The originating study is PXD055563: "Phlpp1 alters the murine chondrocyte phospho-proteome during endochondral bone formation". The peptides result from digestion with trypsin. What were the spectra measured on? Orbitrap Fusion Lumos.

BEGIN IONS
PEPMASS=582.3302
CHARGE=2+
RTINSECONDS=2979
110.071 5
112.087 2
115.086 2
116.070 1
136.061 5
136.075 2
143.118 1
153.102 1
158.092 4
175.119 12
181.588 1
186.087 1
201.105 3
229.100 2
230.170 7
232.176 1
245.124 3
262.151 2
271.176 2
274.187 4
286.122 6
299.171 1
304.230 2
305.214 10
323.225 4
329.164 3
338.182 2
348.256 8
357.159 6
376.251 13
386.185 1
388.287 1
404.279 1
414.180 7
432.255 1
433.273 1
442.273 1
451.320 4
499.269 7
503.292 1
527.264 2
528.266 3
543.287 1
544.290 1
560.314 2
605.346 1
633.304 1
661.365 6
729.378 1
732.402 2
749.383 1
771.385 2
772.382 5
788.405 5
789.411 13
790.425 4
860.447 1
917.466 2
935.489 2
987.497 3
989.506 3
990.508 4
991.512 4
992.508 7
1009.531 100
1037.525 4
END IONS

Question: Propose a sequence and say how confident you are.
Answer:
* [TMTpro]-APMGAGISR - 99%

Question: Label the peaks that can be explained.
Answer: y1 at 175.119 | y2 at 262.151 | y4 at 432.255 | y5 at 503.292 | y6 at 560.314 | y8 at 788.405 | b1 at 376.251 | b4 at 661.365 | b5 at 732.402 | y1-NH3 at 158.092 | y2-NH3 at 245.124 | y6-NH3 at 543.287 | y8-NH3 at 771.385 | a1 at 348.256 | internal GAG at 186.087 | internal PMG at 286.122 | internal GAGI at 299.171 | internal PMGA at 357.159 | internal PMGAG at 414.180 | internal PMGAGI at 527.264 | immonium R-NH3 at 112.087 | tag ion at 305.214